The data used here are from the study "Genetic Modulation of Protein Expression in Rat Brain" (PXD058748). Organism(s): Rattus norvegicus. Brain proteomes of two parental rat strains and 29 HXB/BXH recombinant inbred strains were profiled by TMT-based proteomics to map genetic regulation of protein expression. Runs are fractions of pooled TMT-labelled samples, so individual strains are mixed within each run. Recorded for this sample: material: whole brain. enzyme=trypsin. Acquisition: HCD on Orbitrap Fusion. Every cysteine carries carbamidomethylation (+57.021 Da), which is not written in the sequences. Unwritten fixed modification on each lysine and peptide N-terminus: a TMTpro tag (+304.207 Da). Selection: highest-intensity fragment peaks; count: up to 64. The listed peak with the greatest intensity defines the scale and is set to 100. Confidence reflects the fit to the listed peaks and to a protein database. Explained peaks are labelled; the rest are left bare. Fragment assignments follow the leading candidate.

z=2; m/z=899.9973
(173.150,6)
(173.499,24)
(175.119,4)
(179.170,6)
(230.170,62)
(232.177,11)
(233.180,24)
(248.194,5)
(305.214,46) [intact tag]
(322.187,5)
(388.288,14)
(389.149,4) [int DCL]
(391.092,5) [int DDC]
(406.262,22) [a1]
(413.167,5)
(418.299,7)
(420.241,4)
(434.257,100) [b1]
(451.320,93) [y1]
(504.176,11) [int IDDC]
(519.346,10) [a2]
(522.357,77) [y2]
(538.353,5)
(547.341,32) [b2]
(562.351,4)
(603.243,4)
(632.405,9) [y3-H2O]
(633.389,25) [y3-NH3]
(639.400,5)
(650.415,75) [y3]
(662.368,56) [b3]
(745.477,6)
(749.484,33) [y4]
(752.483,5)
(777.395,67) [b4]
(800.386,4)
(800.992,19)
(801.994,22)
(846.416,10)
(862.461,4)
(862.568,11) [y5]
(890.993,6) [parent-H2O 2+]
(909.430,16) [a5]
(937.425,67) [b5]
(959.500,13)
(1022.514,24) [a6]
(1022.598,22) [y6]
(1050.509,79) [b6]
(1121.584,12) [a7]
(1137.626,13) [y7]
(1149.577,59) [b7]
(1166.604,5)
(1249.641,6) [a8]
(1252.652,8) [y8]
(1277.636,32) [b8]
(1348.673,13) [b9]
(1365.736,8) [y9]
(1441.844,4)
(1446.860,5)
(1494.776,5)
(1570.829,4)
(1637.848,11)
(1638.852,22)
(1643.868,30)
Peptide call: EIDDCLVQAK
ID confidence: 0.99
Lower-ranked matches: none close
PTMs: only the fixed ones | Elemental formula: C65[13C]14H133N15[15N]4O25S | Theoretical neutral mass: 1797.9792 Da | Taxon: Rattus norvegicus | Precursor neutral mass: 1797.980 Da | Order not shown by the fragments: none